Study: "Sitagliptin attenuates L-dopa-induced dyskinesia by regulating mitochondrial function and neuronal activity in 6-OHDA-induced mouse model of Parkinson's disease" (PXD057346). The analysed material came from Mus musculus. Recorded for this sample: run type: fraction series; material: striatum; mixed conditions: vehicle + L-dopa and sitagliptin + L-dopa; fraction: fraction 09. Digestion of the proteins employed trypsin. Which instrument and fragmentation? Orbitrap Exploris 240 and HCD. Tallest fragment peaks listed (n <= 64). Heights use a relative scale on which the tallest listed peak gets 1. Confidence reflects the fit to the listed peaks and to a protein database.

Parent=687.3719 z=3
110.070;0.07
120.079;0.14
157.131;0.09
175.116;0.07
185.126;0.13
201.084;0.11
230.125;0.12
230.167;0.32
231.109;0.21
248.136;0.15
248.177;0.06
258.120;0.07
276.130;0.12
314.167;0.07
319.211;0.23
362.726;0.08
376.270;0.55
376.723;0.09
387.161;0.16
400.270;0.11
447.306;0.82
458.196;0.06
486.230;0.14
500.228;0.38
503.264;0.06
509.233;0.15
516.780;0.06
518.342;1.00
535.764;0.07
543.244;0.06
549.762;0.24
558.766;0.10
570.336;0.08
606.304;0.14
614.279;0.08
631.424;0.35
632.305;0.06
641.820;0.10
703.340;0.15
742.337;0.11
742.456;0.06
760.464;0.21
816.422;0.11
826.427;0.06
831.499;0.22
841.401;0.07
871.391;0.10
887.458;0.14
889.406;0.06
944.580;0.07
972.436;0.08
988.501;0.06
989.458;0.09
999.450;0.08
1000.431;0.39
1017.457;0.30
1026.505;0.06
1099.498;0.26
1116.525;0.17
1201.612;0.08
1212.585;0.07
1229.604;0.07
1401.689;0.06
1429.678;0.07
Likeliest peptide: QFQAERQEVLAELAAK(+229.16)
Confidence in the match: 99%
Next best: n/a
Chemical formula: C88[13C]4H151N24[15N]O28 | Cleavages seen: 9 of 15 | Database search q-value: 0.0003 | Protein match: Alanine aminotransferase 1 (Gpt, Q8QZR5) | Protein positions: 374-389 | Taxon: Mus musculus
Assignments: {"120.08": "imm. F", "157.13": "int. LA-CO", "185.13": "int. LA", "201.08": "int. AE", "230.17": "whole tag", "248.14": "a2", "258.12": "b2-H2O", "276.13": "b2", "314.17": "int. LAE", "376.27": "y1", "387.16": "b3-NH3", "447.31": "y2", "458.20": "b4-NH3", "500.23": "b8-H2O++", "509.23": "b8++", "518.34": "y3", "543.24": "int. ERQE", "549.76": "b9-H2O++", "558.77": "b9++", "606.30": "b10-H2O++", "631.42": "y4", "641.82": "b11-H2O++", "742.46": "y5-H2O", "760.46": "y5", "831.50": "y6", "871.39": "b7-NH3", "944.58": "y7", "989.46": "a8", "999.45": "b8-H2O", "1000.43": "b8-NH3", "1017.46": "b8", "1099.50": "b9-NH3", "1116.53": "b9", "1201.61": "a10", "1212.59": "b10-NH3", "1229.60": "b10", "1401.69": "a12", "1429.68": "b12"}